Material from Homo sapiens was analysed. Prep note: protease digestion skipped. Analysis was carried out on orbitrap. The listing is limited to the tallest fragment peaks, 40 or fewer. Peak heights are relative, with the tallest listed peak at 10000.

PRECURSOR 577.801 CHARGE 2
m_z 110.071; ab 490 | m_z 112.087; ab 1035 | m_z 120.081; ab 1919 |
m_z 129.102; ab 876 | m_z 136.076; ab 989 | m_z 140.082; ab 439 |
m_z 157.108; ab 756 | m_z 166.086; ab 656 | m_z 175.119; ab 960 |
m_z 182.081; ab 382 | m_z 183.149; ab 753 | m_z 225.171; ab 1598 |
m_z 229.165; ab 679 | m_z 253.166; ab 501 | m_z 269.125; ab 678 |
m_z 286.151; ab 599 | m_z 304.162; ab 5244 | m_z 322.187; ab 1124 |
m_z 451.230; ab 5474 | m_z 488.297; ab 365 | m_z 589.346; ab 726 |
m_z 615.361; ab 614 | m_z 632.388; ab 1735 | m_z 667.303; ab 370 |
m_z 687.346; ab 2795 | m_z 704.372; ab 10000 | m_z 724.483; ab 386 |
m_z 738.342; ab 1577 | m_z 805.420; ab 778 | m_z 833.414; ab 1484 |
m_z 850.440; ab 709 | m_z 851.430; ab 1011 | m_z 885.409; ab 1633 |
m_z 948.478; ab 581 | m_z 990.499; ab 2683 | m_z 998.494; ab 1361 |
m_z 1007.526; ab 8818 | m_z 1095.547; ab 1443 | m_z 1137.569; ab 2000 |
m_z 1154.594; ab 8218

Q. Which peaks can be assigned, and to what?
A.
166.086: y1
322.187: y2
451.230: y3
667.303: y5
738.342: y6
885.409: y7
998.494: y8
488.297: b4
589.346: b5
704.372: b6
833.414: b7
253.166: b2-NH3
687.346: b6-NH3
805.420: a7
1154.594: prec
286.151: int. ER
112.087: imm. R-NH3
120.081: imm. F

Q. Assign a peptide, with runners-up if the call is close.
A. RLFATDERF
P(correct): 0.99
Runners-up: n/a